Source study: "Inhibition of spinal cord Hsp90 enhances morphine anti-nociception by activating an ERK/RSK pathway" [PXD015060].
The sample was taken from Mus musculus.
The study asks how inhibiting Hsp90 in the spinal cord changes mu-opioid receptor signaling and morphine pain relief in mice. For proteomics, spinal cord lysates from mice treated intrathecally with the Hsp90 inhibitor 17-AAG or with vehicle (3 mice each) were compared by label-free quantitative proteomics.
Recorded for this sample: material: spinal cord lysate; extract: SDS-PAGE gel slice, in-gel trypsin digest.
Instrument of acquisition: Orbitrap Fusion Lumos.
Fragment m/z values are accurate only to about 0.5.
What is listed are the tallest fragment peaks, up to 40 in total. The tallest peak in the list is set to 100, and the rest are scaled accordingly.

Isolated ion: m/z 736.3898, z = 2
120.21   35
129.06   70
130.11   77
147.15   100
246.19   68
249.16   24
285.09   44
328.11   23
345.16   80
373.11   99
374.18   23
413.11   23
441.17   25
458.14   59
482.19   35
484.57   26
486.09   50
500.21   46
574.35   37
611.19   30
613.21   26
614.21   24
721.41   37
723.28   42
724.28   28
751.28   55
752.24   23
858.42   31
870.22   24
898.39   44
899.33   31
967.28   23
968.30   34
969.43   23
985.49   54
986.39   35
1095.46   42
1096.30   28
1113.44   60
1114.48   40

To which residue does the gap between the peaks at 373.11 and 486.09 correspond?
The difference is 112.98, which corresponds to leucine or isoleucine (L/I), residue mass 113.08.

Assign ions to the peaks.
147.15 is y1, 246.19 is y2, 574.35 is y5, 721.41 is y6, 858.42 is y7, 373.11 is b3, 486.09 is b4, 751.28 is b6, 898.39 is b7, 985.49 is b8, 1113.44 is b9, 129.06 is y1-H2O, 967.28 is b8-H2O, 1095.46 is b9-H2O, 345.16 is a3, 120.21 is imm(F), 374.18 is b3 isotope, 752.24 is b6 isotope, 899.33 is b7 isotope, 1096.30 is b9-H2O isotope, 1114.48 is b9 isotope

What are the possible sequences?
(-17.03)-QNFIQHFSQIVK (99%)

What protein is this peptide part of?
Farnesyl pyrophosphate synthase (Fdps, Q920E5), residues 15 to 26.